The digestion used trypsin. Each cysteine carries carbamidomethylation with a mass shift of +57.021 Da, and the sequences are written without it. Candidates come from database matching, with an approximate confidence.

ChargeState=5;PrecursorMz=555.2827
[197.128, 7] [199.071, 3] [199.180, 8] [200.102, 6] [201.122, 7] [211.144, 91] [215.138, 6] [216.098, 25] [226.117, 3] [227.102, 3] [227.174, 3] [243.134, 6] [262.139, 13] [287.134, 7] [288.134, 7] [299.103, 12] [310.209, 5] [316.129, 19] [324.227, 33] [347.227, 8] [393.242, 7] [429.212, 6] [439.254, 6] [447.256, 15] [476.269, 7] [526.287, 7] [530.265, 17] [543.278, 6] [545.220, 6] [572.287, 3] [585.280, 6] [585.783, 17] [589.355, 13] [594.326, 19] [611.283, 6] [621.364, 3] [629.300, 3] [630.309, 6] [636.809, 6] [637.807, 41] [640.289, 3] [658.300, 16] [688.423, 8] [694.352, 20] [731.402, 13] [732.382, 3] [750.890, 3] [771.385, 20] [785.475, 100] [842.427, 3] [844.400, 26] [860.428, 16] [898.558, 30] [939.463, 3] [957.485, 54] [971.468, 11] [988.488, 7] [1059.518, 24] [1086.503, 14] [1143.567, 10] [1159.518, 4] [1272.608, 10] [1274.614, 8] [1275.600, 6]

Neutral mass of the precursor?
The m/z less the proton mass (1.00728), all multiplied by 5, is 2771.377 Da.

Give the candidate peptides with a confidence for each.
#1 SVDGKEDLIWELLSQAQEHFGKDK - almost certain, 99%

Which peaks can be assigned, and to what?
262.139 y2; 287.134 int SQA; 429.212 int IWE; 447.256 y4; 530.265 y9²⁺; 572.287 b10²⁺; 585.280 y10-H2O²⁺; 585.783 y10-NH3²⁺; 594.326 y5; 629.300 y11-NH3²⁺; 636.809 b11²⁺; 637.807 y11²⁺; 694.352 y12²⁺; 750.890 y13²⁺; 844.400 b8; 860.428 y7; 957.485 b9; 971.468 y8-NH3; 988.488 y8; 1059.518 y9; 1143.567 b10; 1272.608 b11; 1274.614 y11

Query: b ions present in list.
b8, b9, b10 and b11.

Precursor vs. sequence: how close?
A theoretical m/z of 555.2826 puts the error at +0.2 ppm.

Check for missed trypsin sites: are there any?
Number missed: 2, directly after K5 and K22.

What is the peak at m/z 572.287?
The ion at m/z 572.287 is b10²⁺, corresponding to the first 10 residues (SVDGKEDLIW), charge 2+.